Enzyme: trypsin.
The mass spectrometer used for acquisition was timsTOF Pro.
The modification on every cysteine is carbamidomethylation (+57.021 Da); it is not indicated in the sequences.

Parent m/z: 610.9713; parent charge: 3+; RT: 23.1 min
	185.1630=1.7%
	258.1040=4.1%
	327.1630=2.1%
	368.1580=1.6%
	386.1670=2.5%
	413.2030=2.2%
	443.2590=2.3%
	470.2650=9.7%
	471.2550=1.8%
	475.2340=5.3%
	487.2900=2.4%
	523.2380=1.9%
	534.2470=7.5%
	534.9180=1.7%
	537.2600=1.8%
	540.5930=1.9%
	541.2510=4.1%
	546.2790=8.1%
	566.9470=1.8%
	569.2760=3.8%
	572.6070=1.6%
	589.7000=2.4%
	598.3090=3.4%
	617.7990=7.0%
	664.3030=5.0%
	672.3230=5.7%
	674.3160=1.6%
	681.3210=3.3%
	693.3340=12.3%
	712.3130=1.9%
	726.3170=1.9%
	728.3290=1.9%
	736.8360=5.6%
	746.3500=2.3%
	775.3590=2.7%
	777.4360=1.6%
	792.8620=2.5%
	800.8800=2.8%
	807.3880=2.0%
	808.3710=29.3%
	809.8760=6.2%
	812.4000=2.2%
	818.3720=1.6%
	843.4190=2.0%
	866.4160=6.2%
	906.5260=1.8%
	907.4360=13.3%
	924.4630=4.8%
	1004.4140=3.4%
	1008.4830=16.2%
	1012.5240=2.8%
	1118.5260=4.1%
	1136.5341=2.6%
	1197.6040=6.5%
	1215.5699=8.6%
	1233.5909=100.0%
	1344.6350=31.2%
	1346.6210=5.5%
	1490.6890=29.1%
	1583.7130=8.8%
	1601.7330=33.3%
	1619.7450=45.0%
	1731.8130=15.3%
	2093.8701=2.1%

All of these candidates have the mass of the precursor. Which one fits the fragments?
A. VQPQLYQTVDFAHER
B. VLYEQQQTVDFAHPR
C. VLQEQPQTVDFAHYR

The answer is C. Matched b and y ions by option: 2 for A, 3 for B and 16 for C.

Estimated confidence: very strong, 99%
Fragment matches: 475.2340: y3, 546.2790: y4, 693.3340: y5, 808.3710: y6, 907.4360: y7, 1008.4830: y8, 1136.5341: y9, 1233.5909: y10, 681.3210: y11++, 1490.6890: y12, 809.8760: y13++, 1731.8130: y14, 866.4160: y14++, 470.2650: b4, 598.3090: b5, 924.4630: b8, 1118.5260: y9-H2O, 1215.5699: y10-H2O, 1344.6350: y11-NH3, 672.3230: y11-H2O++, 736.8360: y12-H2O++, 1601.7330: y13-NH3, 800.8800: y13-H2O++, 185.1630: a2, 258.1040: int(QE), 327.1630: int(PQT)